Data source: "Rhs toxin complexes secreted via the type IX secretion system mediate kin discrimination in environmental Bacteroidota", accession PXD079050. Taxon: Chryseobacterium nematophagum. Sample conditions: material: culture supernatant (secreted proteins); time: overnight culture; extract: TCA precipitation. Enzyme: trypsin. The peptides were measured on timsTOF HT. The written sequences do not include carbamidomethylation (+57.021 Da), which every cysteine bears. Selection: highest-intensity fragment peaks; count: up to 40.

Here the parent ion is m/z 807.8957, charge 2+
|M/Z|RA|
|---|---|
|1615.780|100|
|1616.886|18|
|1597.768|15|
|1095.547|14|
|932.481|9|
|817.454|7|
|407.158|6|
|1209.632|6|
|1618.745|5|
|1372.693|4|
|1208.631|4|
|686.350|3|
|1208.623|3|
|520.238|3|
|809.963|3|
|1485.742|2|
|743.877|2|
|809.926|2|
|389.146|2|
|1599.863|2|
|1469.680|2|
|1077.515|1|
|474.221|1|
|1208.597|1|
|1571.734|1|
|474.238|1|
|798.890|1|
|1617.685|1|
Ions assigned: 1095.55 y9 | 932.48 y8 | 817.45 y7 | 407.16 b3 | 686.35 y11 2+ | 1208.62 y10 | 520.24 b4 | 1485.74 y12 | 389.15 b3-H2O | 798.89 precursor-H2O 2+
Suggested sequence: ENYIYDSANRLEK [almost certain, 99%]
PTMs: none
Elemental formula: C70H107N19O25
Theoretical neutral mass: 1613.7686 Da
Intensity explained: 23%
Cleavages seen: 6 of 12
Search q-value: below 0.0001
Order not shown by the fragments: S7-K13